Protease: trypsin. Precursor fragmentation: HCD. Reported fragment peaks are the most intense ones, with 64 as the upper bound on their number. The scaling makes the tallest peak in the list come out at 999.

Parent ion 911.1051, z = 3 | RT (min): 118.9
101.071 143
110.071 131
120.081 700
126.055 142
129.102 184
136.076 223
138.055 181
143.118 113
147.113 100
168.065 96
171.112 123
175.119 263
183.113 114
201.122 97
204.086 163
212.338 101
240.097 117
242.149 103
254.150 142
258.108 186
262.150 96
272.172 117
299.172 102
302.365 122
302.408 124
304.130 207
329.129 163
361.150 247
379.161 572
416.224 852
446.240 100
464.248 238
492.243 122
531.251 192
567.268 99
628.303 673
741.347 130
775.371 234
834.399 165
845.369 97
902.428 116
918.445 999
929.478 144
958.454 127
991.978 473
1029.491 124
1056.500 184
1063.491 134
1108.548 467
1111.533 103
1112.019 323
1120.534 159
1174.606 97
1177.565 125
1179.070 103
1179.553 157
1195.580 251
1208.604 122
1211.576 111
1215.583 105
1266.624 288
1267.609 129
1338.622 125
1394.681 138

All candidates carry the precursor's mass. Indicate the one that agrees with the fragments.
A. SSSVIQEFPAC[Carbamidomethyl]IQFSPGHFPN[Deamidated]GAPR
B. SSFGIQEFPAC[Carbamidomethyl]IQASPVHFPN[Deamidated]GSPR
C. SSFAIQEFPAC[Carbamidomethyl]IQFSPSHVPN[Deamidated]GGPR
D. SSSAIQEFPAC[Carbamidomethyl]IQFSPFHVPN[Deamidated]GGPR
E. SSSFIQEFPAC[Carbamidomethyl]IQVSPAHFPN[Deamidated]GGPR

Answer B: SSFGIQEFPAC[Carbamidomethyl]IQASPVHFPN[Deamidated]GSPR. Series b and y, matched ions: 2 for A, 17 for B, 3 for C, 4 for D and 2 for E.

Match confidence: 0.99
Peak assignments: Imm-Q at 101.07, Imm-H at 110.07, Imm-F at 120.08, int. GI-CO at 143.12, int. GI at 171.11, y1 at 175.12, int. QE-H2O at 240.10, int. IQ at 242.15, int. QE at 258.11, y2 at 272.17, int. GIQ at 299.17, b3-H2O at 304.13, int. PAC[Carbamidomethyl] at 329.13, b4-H2O at 361.15, b4 at 379.16, y4 at 416.22, int. FGIQ at 446.24, a5 at 464.25, b5 at 492.24, y5 at 531.25, y6 at 628.30, y7 at 775.37, y15++ at 834.40, y17++ at 918.45, y18++ at 991.98, y19++ at 1056.50, y10 at 1108.55, y20-H2O++ at 1111.53, y20-NH3++ at 1112.02, y20++ at 1120.53, y11-H2O at 1177.57, y11 at 1195.58, y12 at 1266.62, y12 isotope at 1267.61, y13 at 1394.68